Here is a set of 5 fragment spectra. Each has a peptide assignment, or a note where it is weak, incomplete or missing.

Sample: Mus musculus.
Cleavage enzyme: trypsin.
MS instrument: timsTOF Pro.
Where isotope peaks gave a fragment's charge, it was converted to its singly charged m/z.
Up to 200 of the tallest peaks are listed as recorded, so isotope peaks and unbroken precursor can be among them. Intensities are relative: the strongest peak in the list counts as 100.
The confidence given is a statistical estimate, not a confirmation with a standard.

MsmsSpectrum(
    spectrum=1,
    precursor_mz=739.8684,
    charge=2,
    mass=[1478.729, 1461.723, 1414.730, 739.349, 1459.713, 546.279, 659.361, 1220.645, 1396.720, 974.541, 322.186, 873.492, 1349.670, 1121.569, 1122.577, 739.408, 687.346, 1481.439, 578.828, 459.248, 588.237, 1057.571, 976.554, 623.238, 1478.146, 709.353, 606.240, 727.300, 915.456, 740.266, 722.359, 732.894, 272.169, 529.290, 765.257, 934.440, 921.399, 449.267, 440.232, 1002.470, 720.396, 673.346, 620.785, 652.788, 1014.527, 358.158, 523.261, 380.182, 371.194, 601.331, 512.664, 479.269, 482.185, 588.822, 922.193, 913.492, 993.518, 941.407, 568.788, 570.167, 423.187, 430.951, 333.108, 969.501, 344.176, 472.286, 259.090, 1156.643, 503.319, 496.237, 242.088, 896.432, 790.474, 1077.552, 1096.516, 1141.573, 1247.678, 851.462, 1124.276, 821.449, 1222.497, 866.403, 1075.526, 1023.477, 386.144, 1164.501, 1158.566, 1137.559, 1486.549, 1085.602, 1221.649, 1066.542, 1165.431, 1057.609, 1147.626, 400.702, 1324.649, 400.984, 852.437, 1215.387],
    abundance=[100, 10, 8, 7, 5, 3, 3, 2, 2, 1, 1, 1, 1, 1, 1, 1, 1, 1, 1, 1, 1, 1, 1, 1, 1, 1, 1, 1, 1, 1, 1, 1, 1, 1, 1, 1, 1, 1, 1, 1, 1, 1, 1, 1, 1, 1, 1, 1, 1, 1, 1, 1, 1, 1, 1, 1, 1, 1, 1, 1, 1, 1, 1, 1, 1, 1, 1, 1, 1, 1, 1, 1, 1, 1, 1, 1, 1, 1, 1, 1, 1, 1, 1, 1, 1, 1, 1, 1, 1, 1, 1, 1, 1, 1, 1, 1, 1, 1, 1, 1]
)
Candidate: EEVM(+15.99)TK(+86.04)LSHFR
Conf.: weak
Other candidates: none close
Ion assignments: 259.090 b2, 322.186 y2, 358.158 b3, 459.248 y3, 546.279 y4, 588.237 b5-H2O, 606.240 b5, 659.361 y5, 873.492 y6, 915.456 b7-H2O, 974.541 y7, 1002.470 b8-H2O, 1057.571 y8-CH4SO, 1121.569 y8, 1122.577 y8+i, 1156.643 y9-CH4SO, 1220.645 y9, 1221.649 y9+i, 1349.670 y10, 1478.729 precursor

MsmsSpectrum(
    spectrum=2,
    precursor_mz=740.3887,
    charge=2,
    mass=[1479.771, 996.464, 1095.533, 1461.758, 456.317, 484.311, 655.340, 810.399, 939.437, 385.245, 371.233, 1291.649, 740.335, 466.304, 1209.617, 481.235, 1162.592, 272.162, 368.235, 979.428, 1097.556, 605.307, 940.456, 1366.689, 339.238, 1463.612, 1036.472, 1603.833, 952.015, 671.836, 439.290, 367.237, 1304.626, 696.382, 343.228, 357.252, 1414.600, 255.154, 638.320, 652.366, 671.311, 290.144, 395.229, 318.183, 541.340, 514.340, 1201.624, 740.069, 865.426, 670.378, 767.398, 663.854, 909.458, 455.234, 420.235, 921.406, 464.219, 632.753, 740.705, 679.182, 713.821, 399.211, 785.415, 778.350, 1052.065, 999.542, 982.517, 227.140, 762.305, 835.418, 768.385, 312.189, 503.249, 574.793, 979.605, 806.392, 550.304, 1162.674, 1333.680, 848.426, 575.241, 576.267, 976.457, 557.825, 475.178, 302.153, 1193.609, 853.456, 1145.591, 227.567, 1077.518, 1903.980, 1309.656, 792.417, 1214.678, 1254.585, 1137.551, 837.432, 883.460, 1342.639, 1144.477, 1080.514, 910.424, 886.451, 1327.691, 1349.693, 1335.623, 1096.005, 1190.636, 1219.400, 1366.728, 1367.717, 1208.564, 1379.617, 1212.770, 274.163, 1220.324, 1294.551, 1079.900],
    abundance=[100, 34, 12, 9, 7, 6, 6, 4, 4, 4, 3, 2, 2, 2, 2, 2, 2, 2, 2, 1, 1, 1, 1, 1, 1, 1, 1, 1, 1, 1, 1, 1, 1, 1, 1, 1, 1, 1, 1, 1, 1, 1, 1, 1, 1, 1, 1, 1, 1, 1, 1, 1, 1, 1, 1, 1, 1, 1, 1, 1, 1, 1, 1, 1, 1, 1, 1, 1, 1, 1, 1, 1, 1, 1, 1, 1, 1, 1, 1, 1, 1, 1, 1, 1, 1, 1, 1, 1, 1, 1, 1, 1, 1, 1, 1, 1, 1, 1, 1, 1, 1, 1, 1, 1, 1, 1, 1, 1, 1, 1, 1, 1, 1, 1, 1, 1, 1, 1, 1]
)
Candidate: IGTLVGEDK(+86.04)YGNK
Conf.: strong
Other candidates: none close
Ion assignments: 272.162 b3, 318.183 y3, 357.252 a4, 367.237 b4-H2O, 385.245 b4, 456.317 a5, 464.219 y4-NH3, 466.304 b5-H2O, 481.235 y4, 484.311 b5, 541.340 b6, 652.366 b7-H2O, 655.340 y11^2, 670.378 b7, 767.398 b8-H2O, 785.415 b8, 810.399 y6, 939.437 y7, 979.428 y8-NH3, 982.517 b9-NH3, 996.464 y8, 999.542 b9, 1077.518 y9-H2O, 1095.533 y9, 1145.591 b10-NH3, 1162.592 b10, 1201.624 b11-H2O, 1291.649 y11-H2O, 1309.656 y11, 1333.680 b12, 1366.689 y12, 1479.771 precursor

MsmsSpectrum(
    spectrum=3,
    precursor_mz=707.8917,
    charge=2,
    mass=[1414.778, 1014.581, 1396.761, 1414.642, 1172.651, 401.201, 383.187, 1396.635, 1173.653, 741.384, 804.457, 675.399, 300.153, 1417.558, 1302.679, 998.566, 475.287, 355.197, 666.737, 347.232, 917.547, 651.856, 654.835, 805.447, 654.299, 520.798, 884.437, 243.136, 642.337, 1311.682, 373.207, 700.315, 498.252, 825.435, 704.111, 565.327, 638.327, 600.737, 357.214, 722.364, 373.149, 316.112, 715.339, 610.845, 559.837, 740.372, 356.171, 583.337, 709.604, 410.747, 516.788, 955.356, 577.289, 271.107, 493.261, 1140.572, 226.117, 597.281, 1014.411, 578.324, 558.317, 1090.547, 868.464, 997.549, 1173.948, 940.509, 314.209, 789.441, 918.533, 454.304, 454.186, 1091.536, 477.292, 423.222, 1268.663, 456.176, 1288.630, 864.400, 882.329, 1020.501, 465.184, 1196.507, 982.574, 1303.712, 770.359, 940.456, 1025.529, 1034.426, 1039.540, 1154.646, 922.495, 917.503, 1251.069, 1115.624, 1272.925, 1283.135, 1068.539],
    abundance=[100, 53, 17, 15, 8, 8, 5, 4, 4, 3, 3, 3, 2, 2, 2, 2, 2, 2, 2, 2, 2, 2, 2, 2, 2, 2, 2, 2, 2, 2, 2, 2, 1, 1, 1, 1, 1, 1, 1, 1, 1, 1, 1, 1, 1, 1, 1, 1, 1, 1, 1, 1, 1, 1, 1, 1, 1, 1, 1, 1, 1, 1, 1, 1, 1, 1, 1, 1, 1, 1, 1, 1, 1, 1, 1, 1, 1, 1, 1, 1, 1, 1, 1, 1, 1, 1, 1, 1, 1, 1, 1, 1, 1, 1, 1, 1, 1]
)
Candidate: IEGTPLETVQK(+72.02)K
Conf.: strong
Other candidates: none close
Ion assignments: 243.136 b2, 300.153 b3, 347.232 y2, 373.207 a4, 383.187 b4-H2O, 401.201 b4, 475.287 y3, 498.252 b5, 558.317 y9^2, 578.324 y10-NH3^2, 642.337 y11-H2O^2, 675.399 y5, 722.364 b7-H2O, 740.372 b7, 804.457 y6, 917.547 y7, 922.495 b9-H2O, 940.509 b9, 997.549 y8-NH3, 1014.581 y8, 1068.539 b10, 1115.624 y9, 1154.646 y10-H2O, 1172.651 y10, 1173.653 y10+i, 1268.663 b11, 1414.778 precursor

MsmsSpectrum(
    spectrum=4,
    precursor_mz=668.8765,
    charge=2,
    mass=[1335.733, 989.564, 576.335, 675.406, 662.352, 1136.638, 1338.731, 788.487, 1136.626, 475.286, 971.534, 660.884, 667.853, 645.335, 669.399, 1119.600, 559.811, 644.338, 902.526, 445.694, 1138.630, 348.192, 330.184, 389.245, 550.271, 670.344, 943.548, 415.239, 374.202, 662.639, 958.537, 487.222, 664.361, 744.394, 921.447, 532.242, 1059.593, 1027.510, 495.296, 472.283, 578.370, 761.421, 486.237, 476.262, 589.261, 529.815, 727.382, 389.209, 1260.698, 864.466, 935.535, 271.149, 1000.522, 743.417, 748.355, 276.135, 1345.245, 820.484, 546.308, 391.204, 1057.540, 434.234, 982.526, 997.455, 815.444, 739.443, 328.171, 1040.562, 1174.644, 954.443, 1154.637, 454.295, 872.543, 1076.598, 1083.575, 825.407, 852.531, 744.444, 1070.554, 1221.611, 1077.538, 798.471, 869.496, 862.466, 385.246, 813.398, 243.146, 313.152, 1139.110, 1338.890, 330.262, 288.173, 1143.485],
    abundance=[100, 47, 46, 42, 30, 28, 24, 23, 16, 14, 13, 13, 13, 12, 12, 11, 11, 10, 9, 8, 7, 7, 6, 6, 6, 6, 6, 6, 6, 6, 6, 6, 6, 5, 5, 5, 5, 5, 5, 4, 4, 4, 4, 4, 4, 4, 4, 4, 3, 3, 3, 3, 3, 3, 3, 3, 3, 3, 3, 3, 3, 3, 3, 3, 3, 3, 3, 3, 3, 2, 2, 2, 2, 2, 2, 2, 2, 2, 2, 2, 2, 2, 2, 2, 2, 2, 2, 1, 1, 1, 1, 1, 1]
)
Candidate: SLFSNIVTK(+86.04)NK
Conf.: strong
Other candidates: none close
Ion assignments: 243.146 y2-H2O, 330.184 b3-H2O, 348.192 b3, 475.286 y3, 532.242 b5-NH3, 559.811 y9-H2O^2, 576.335 y4, 644.338 b6-H2O, 645.335 b6-NH3, 662.352 b6, 675.406 y5, 743.417 b7-H2O, 744.394 b7-NH3, 761.421 b7, 788.487 y6, 862.466 b8, 902.526 y7, 989.564 y8, 1076.598 b9, 1119.600 y9-NH3, 1136.626 y9

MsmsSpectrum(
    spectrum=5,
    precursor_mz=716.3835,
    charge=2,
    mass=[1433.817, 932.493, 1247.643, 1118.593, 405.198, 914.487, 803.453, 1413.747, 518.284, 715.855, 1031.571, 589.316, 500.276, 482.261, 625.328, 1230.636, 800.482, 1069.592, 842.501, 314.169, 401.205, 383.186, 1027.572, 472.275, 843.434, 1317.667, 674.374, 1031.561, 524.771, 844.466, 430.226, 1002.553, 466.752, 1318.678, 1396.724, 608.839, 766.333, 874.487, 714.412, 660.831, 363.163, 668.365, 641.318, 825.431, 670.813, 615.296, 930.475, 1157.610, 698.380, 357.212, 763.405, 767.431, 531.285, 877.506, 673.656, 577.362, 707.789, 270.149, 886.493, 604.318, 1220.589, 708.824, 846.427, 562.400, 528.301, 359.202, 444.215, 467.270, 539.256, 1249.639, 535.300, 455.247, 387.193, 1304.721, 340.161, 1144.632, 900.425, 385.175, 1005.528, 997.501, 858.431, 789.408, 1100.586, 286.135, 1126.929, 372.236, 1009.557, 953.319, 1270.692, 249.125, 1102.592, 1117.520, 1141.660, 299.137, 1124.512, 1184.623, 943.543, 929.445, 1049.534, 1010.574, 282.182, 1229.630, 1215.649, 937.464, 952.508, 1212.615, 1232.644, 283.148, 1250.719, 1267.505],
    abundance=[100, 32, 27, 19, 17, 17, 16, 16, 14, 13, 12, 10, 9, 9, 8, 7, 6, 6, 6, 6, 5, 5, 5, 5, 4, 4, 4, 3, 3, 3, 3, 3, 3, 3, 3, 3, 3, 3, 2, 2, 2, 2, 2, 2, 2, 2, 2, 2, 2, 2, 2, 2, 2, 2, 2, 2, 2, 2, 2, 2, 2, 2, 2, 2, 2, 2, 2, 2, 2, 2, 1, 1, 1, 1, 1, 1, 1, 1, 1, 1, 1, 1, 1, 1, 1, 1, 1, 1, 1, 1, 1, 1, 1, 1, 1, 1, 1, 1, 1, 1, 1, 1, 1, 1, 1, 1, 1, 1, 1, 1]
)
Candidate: LAESVEK(+86.04)AIEEK
Conf.: strong
Other candidates: none close
Ion assignments: 314.169 b3, 383.186 b4-H2O, 387.193 y3-H2O, 401.205 b4, 405.198 y3, 466.752 y7^2, 472.275 a5, 482.261 b5-H2O, 500.276 b5, 518.284 y4, 528.301 internal EK(+86.04)AI, 589.316 y5, 803.453 y6, 825.431 b7-H2O, 843.434 b7, 886.493 a8, 914.487 b8, 932.493 y7, 1009.557 b9-H2O, 1027.572 b9, 1031.561 y8, 1100.586 y9-H2O, 1118.593 y9, 1229.630 y10-H2O, 1247.643 y10